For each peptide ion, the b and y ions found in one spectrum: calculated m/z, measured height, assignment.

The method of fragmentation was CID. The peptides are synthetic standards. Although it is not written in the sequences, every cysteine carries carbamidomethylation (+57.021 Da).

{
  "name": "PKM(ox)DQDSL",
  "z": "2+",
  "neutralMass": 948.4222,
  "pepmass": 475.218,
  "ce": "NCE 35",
  "ms2": [[852.377, 12, "y7"], [818.335, 24, "b7"], [731.303, 80, "b6"], [724.282, 27, "y6"], [616.276, 39, "b5"], [577.246, 7, "y5"], [488.217, 71, "b4"], [462.219, 34, "y4"], [426.692, 10, "y7++"], [409.671, 100, "b7++"], [373.190, 12, "b3"], [366.155, 51, "b6++"], [334.161, 27, "y3"], [308.642, 5, "b5++"], [244.612, 2, "b4++"], [226.155, 22, "b2"], [219.134, 59, "y2"]]
}

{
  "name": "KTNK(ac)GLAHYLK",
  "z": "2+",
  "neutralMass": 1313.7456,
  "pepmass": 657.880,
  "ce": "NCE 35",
  "ms2": [[1186.658, 30, "y10"], [1168.647, 29, "b10"], [1085.610, 21, "y9"], [1055.563, 39, "b9"], [971.567, 12, "y8"], [892.500, 40, "b8"], [801.462, 33, "y7"], [755.441, 23, "b7"], [744.440, 11, "y6"], [684.404, 10, "b6"], [631.356, 26, "y5"], [593.833, 100, "y10++"], [584.827, 97, "b10++"], [571.320, 17, "b5"], [560.319, 21, "y4"], [543.309, 19, "y9++"], [528.285, 82, "b9++"], [514.298, 32, "b4"], [486.287, 9, "y8++"], [446.754, 48, "b8++"], [423.260, 23, "y3"], [401.235, 2, "y7++"], [378.224, 1, "b7++"], [344.193, 3, "b3"], [342.706, 3, "b6++"], [316.182, 1, "y5++"], [286.164, 3, "b5++"], [260.197, 12, "y2"], [230.150, 2, "b2"]]
}

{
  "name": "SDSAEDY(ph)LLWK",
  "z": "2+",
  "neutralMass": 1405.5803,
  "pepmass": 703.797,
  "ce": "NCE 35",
  "ms2": [[1260.482, 31, "b10"], [1204.529, 16, "y9"], [1117.497, 32, "y8"], [1074.403, 42, "b9"], [1046.459, 52, "y7"], [961.319, 23, "b8"], [917.417, 100, "y6"], [848.235, 6, "b7"], [802.390, 41, "y5"], [660.281, 10, "y10++"], [605.205, 17, "b6"], [602.768, 81, "y9++"], [559.360, 26, "y4"], [523.733, 17, "y7++"], [490.178, 16, "b5"], [459.212, 2, "y6++"], [446.276, 25, "y3"], [361.135, 8, "b4"], [333.192, 49, "y2"], [290.098, 8, "b3"], [203.066, 2, "b2"]]
}

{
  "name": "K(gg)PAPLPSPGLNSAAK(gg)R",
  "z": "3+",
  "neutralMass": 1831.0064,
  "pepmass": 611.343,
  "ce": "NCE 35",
  "ms2": [[1186.658, 1, "b11"], [1114.596, 2, "y10"], [1072.615, 5, "b10"], [1027.564, 7, "y9"], [959.531, 4, "b9"], [930.512, 6, "y8"], [873.490, 4, "y7"], [829.455, 7, "b15++"], [805.457, 44, "b7"], [795.442, 10, "y15++"], [760.406, 32, "y6"], [746.915, 12, "y14++"], [718.425, 2, "b6"], [711.397, 7, "y13++"], [708.386, 8, "b14++"], [672.867, 23, "b13++"], [662.870, 1, "y12++"], [646.363, 28, "y5"], [637.349, 21, "b12++"], [621.372, 20, "b5"], [593.833, 28, "b11++"], [559.331, 28, "y4"], [557.802, 3, "y10++"], [536.811, 38, "b10++"], [514.286, 100, "y9++"], [508.288, 2, "b4"], [488.294, 32, "y3"], [480.269, 8, "b9++"], [451.758, 3, "b8++"], [437.249, 4, "y7++"], [417.257, 12, "y2"], [411.235, 7, "b3"], [403.232, 4, "b7++"], [380.707, 6, "y6++"], [359.716, 2, "b6++"], [340.198, 8, "b2"], [323.685, 2, "y5++"], [244.651, 1, "y3++"], [175.119, 1, "y1"]]
}